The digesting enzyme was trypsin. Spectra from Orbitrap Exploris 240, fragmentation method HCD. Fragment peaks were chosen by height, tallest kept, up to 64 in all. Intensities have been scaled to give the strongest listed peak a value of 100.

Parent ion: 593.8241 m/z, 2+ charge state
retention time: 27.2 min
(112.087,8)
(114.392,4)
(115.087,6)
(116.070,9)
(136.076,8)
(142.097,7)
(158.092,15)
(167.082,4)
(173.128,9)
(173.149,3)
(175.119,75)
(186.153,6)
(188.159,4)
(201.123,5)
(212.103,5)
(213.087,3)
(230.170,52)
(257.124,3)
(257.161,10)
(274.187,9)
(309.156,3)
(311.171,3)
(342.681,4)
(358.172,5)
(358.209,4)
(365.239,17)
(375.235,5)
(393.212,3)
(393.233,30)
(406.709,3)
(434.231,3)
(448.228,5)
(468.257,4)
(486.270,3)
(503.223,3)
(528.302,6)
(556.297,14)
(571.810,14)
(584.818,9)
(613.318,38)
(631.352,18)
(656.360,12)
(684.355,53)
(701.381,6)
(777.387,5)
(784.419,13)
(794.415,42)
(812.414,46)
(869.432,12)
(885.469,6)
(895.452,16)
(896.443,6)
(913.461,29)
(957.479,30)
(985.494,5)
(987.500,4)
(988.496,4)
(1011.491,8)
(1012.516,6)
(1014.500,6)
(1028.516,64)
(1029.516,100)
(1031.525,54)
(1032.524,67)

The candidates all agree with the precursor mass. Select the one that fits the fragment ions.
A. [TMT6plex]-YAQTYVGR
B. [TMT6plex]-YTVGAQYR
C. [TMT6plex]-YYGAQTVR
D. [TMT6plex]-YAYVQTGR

C, i.e. [TMT6plex]-YYGAQTVR. The number of matched b and y ions is 4 for A, 4 for B, 11 for C and 4 for D.

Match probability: 0.99
Fragment ions: 112.087 = imm(R-NH3); 136.076 = imm(Y); 158.092 = y1-NH3; 173.128 = TV-CO internal; 175.119 = y1; 201.123 = TV internal; 230.170 = intact tag; 257.124 = GAQ internal; 257.161 = y2-NH3; 274.187 = y2; 358.172 = GAQT internal; 358.209 = y3-NH3; 365.239 = a1; 375.235 = y3; 393.233 = b1; 486.270 = y4-NH3; 528.302 = a2; 556.297 = b2; 584.818 = p-H2O++; 613.318 = b3; 631.352 = y6; 656.360 = a4; 684.355 = b4; 777.387 = y7-NH3; 784.419 = a5; 794.415 = y7; 812.414 = b5; 885.469 = a6; 895.452 = b6-H2O; 913.461 = b6